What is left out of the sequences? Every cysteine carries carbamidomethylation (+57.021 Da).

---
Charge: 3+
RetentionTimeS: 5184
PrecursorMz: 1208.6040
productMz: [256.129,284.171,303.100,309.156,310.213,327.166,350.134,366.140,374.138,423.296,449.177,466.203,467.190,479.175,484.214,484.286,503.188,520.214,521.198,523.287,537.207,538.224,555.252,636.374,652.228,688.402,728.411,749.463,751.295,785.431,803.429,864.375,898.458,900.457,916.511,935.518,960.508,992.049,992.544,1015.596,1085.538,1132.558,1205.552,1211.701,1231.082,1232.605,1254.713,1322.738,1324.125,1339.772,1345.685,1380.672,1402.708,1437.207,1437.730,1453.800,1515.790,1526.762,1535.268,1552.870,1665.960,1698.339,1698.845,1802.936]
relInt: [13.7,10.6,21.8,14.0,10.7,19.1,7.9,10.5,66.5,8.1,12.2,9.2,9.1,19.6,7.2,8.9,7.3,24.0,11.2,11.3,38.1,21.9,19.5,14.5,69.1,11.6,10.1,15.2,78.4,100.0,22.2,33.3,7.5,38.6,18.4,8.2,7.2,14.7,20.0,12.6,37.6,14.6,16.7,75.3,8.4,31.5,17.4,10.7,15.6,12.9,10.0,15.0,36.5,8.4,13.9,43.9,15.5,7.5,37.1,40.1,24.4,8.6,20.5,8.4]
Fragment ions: 284.171 -> y2 +HK, 484.286 -> y4 +SL, 728.411 -> y6 +PF, 785.431 -> y7 +G, 900.457 -> y8 +N[Deamidated], 1085.538 -> y10 +GQ, 1232.605 -> y11 +F, 1345.685 -> y12 +L, 1402.708 -> y13 +G, 1515.790 -> y14 +L, 1802.936 -> y17 +SSL, 1231.082 -> y24 2+, 1324.125 -> y25 2+ +W, 1380.672 -> y26 2+ +L, 1437.207 -> y27 2+ +I, 1535.268 -> y29 2+ +PV, 1698.339 -> y33 2+, 484.214 -> b5, 555.252 -> b6 +A, 1526.762 -> y29-NH3 2+, 366.140 -> b4-NH3, 466.203 -> b5-H2O, 467.190 -> b5-NH3, 538.224 -> b6-NH3, 960.508 -> b10-NH3, 256.129 -> internal-PGT, 310.213 -> internal-PVI, 327.166 -> internal-PGTA, 423.296 -> internal-PVIL, 523.287 -> internal-PGTAPV, 1698.845 -> y33 2+ 13C
Matches:
* NNPGTAPVILWCEGGPSASSLLGLFGQN[Deamidated]GPFSLHK | 0.99
Modified residues: deamidation on N28
Chemical formula: C163H247N43O49S
Calculated mass: 3622.7879 Da
Matched intensity: 41%
Bonds covered: 18 of 34
Source protein: Serine carboxypeptidase (PSYICH_LOCUS3884, A0A9P0CPU7)
Precursor neutral mass: 3622.790 Da
Order not shown by the fragments: P3-T5, P7-V8, C12-A18, S19-L21, G26-Q27, P30-F31, S32-L33, H34-K35

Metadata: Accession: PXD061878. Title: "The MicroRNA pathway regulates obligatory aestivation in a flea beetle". The sample derives from Psylliodes chrysocephalus. Experimental condition: material: whole body, adult females (pool of 4). Protease for the digest: trypsin. The peptide ions were fragmented by HCD; the mass spectrometer was Q Exactive.